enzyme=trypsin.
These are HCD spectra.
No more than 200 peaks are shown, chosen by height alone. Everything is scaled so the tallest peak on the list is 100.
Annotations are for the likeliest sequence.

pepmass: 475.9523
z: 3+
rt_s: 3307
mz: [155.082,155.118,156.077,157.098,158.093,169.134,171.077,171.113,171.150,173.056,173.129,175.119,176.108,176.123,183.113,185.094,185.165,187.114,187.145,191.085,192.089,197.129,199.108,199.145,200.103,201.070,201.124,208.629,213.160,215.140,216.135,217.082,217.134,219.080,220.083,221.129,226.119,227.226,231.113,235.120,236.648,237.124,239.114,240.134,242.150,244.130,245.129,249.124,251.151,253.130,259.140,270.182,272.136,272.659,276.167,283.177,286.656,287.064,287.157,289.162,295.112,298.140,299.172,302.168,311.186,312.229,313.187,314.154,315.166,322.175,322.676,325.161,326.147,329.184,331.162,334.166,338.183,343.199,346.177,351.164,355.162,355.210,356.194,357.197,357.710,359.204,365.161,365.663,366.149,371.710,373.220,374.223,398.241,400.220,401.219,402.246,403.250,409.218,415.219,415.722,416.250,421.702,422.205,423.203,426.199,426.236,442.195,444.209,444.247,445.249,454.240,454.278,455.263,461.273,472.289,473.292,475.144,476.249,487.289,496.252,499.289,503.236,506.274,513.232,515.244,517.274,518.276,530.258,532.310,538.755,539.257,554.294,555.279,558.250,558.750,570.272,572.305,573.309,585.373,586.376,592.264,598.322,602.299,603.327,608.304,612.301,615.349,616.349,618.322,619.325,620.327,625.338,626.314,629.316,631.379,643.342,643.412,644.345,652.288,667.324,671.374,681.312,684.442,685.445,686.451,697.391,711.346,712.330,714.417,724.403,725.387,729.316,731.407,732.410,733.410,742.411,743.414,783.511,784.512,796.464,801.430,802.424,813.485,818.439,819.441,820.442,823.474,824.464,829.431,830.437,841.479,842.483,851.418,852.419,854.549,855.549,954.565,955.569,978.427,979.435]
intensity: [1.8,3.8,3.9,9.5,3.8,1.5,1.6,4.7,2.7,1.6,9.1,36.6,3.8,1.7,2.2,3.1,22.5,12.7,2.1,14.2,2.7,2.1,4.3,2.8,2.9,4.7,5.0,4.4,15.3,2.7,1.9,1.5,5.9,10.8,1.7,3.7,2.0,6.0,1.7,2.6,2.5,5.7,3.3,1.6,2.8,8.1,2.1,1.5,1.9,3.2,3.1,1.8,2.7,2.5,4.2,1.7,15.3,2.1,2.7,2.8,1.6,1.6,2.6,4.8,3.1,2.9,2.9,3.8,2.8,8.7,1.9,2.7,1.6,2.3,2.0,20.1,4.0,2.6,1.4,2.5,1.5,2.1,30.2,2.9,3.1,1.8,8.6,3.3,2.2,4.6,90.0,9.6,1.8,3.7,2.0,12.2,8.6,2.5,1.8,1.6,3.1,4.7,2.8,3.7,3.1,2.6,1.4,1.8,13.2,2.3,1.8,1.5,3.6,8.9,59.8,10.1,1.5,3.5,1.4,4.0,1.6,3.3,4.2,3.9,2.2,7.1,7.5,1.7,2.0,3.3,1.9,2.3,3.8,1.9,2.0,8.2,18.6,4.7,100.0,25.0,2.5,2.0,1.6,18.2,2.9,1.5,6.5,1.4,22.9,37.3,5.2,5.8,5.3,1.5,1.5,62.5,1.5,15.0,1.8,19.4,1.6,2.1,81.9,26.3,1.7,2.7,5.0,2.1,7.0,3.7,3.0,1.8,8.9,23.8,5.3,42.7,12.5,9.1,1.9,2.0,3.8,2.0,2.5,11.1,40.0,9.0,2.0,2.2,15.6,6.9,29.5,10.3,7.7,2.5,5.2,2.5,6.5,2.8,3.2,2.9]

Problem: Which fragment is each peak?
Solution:
m/z 158.09: y1-NH3
m/z 169.13: internal VP-CO
m/z 171.11: internal AV
m/z 171.15: internal VV-CO
m/z 173.13: internal SI-CO
m/z 175.12: y1
m/z 176.12: y1 isotope
m/z 183.11: internal SI-H2O
m/z 185.17: internal VI-CO
m/z 187.11: y3(2+)
m/z 197.13: internal VP
m/z 199.11: internal PT
m/z 199.15: internal VV
m/z 200.10: internal QA
m/z 201.12: internal SI
m/z 213.16: internal VI
m/z 216.14: a2
m/z 226.12: b2-H2O
m/z 236.65: y4(2+)
m/z 242.15: internal IQ
m/z 244.13: b2
m/z 259.14: y2-NH3
m/z 270.18: internal AVV
m/z 276.17: y2
m/z 286.66: b5(2+)
m/z 287.16: b5(2+) isotope
m/z 299.17: internal QAV
m/z 312.23: internal VVI
m/z 313.19: internal IQA
m/z 322.18: b6(2+)
m/z 322.68: b6(2+) isotope
m/z 329.18: internal SIQ
m/z 331.16: b3
m/z 355.21: y3-H2O
m/z 356.19: y3-NH3
m/z 357.20: y3-NH3 isotope
m/z 371.71: b7(2+)
m/z 373.22: y3
m/z 374.22: y3 isotope
m/z 398.24: internal QAVV
m/z 400.22: internal SIQA
m/z 416.25: a4
m/z 426.24: b4-H2O
m/z 444.21: internal DSIQ
m/z 444.25: b4
m/z 445.25: b4 isotope
m/z 454.28: y4-H2O
m/z 455.26: y4-NH3
m/z 472.29: y4
m/z 473.29: y4 isotope
m/z 554.29: b5-H2O
m/z 555.28: b5-NH3
m/z 572.31: b5
m/z 573.31: b5 isotope
m/z 585.37: y5
m/z 586.38: y5 isotope
m/z 615.35: a6
m/z 616.35: a6 isotope
m/z 626.31: b6-NH3
m/z 643.34: b6
m/z 644.35: b6 isotope
m/z 684.44: y6
m/z 685.45: y6 isotope
m/z 686.45: y6 2nd isotope
m/z 714.42: a7
m/z 724.40: b7-H2O
m/z 725.39: b7-NH3
m/z 742.41: b7
m/z 743.41: b7 isotope
m/z 783.51: y7
m/z 784.51: y7 isotope
m/z 813.49: a8
m/z 823.47: b8-H2O
m/z 841.48: b8
m/z 842.48: b8 isotope
m/z 854.55: y8
m/z 855.55: y8 isotope
m/z 954.57: b9
m/z 955.57: b9 isotope

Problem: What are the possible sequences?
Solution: KDSIQAVVIVPTR (confidence 0.99)
Probable second peptide in the scan: MSITDLNR/2 at m/z 475.24, with b2 219.08, y2 289.16, y3 402.25, y4 517.27, y5 618.32, y6 731.41, y7 818.44